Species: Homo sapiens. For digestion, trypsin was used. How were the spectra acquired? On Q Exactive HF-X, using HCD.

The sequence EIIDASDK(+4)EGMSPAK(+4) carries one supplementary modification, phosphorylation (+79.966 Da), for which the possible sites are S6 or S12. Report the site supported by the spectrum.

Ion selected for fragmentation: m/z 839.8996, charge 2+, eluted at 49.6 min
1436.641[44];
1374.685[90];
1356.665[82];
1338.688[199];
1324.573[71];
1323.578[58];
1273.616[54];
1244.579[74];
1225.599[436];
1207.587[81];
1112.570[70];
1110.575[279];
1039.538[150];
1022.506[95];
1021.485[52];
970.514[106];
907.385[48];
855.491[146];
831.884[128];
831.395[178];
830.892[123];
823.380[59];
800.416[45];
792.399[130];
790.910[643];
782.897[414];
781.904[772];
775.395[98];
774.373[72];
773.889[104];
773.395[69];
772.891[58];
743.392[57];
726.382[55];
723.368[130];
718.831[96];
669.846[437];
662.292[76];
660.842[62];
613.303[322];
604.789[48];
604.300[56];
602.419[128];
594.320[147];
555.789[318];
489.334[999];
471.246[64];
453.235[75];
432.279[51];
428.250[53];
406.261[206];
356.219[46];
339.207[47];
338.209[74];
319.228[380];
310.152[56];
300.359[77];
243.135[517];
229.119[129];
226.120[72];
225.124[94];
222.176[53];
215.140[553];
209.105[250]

S6 carries the modification: EIIDAS(ph)DK(+4)EGMSPAK(+4). y4 at 406.261, y6 at 594.320 and y8 at 855.491: consistent with S6, not with S12.

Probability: 99%
Identified fragments:
y2: 222.18
y3: 319.23
y4: 406.26
y6: 594.32
y7: 723.37
y8: 855.49
y8++: 428.25
y9: 970.51
y12: 1323.58
y12++: 662.29
y13++: 718.83
b2: 243.14
b3: 356.22
b4: 471.25
y10-H3PO4: 1039.54
y11-H3PO4: 1110.58
y11-H3PO4++: 555.79
y12-H3PO4: 1225.60
y12-H3PO4++: 613.30
y13-H3PO4: 1338.69
y13-H3PO4++: 669.85
y14-H3PO4++: 726.38
b2-H2O: 225.12
b3-H2O: 338.21
b4-H2O: 453.24
a2: 215.14
p-H3PO4++: 790.91
p-H2O++: 830.89
ID internal: 229.12
p-H2O++ isotope: 831.40
y12 isotope: 1324.57